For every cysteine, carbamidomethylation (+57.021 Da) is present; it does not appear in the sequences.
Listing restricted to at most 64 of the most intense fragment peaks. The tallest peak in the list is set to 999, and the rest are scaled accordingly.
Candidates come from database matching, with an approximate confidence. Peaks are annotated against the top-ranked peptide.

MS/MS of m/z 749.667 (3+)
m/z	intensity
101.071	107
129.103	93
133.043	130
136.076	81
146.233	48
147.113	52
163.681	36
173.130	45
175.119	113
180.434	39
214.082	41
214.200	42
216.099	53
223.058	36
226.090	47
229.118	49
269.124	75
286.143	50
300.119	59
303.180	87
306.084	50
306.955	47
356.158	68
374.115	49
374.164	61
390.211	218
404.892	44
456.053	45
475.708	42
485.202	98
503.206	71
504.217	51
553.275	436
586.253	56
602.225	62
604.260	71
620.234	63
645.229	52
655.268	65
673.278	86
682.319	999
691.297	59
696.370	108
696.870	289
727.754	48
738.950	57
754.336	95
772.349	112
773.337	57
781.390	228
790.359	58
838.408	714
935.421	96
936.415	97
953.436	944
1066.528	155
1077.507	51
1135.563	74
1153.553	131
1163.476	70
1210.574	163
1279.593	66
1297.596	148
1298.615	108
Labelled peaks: 175.119 is y1 +R; 303.180 is y2 +Q; 390.211 is y3 +S; 553.275 is y4 +Y; 682.319 is y5 +E; 781.390 is y6 +V; 838.408 is y7 +G; 953.436 is y8 +D; 1066.528 is y9 +L; 1153.553 is y10 +S; 1210.574 is y11 +G; 1297.596 is y12 +S; 374.164 is b4; 503.206 is b5 +E; 604.260 is b6 +T; 691.297 is b7 +S; 790.359 is b8 +V; 935.421 is y8-H2O; 936.415 is y8-NH3; 1279.593 is y12-H2O; 269.124 is b3-H2O; 356.158 is b4-H2O; 485.202 is b5-H2O; 586.253 is b6-H2O; 673.278 is b7-H2O; 772.349 is b8-H2O; 773.337 is b8-NH3; 1163.476 is b12-H2O; 216.099 is internal SQ; 229.118 is internal LD; 286.143 is internal LDG; 101.071 is imm. Q; 133.043 is imm. C(cam); 136.076 is imm. Y
Rank 1: ASQSETSVCSGSLDGVEYSQR
Chance of being right: 99%
Modifications: only the fixed ones
Intensity explained: 76%
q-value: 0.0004
Stretches of unproven order: A1-S4

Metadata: Sample species: Homo sapiens. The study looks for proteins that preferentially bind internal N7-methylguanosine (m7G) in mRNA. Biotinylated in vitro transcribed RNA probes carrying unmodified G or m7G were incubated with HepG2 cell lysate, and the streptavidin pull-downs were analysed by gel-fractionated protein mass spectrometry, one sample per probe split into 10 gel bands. Recorded for this sample: strain: HepG2; material: cell lysate; extract: biotinylated RNA probe streptavidin pull-down; fraction: gel band 05. The peptides result from digestion with trypsin. The experiment used Orbitrap Fusion Lumos as its mass spectrometer.